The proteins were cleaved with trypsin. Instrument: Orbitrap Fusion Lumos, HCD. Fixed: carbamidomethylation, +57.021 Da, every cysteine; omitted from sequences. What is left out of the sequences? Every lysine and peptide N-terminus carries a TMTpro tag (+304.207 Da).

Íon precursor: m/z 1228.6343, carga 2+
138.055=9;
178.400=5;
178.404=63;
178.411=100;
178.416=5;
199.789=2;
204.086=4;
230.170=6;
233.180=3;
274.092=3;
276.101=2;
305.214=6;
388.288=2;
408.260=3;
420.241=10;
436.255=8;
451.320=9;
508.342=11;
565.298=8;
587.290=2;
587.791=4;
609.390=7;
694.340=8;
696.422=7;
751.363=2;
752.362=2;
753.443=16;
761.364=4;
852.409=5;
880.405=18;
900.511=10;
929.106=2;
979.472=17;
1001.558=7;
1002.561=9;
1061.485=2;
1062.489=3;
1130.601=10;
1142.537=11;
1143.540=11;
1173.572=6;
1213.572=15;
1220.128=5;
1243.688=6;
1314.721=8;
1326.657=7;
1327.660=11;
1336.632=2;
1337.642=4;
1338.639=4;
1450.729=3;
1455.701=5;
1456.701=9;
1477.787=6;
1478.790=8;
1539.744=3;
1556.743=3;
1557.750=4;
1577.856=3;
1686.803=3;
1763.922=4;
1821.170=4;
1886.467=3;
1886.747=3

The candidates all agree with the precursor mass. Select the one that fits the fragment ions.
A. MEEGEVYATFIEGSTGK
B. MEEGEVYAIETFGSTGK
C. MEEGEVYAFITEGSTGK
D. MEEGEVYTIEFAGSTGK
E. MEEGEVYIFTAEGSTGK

B: MEEGEVYAIETFGSTGK. How many b and y ions does each candidate match? 16 for A, 22 for B, 16 for C, 14 for D and 14 for E.

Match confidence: 0.99
Fragment assignments: whole tag = 305.214, a(1)+ = 408.260, b(1)+ = 436.255, y(1)+ = 451.320, y(2)+ = 508.342, b(2)+ = 565.298, y(3)+ = 609.390, b(3)+ = 694.340, y(4)+ = 696.422, b(4)+ = 751.363, y(5)+ = 753.443, a(5)+ = 852.409, b(5)+ = 880.405, y(6)+ = 900.511, b(6)+ = 979.472, y(7)+ = 1001.558, y(7)+ 13C = 1002.561, y(8)+ = 1130.601, b(7)+ = 1142.537, b(7)+ 13C = 1143.540, b(8)+ = 1213.572, y(9)+ = 1243.688, y(10)+ = 1314.721, b(9)+ = 1326.657, b(9)+ 13C = 1327.660, b(10)+ = 1455.701, b(10)+ 13C = 1456.701, y(11)+ = 1477.787, y(11)+ 13C = 1478.790, b(11)+ = 1556.743, b(11)+ 13C = 1557.750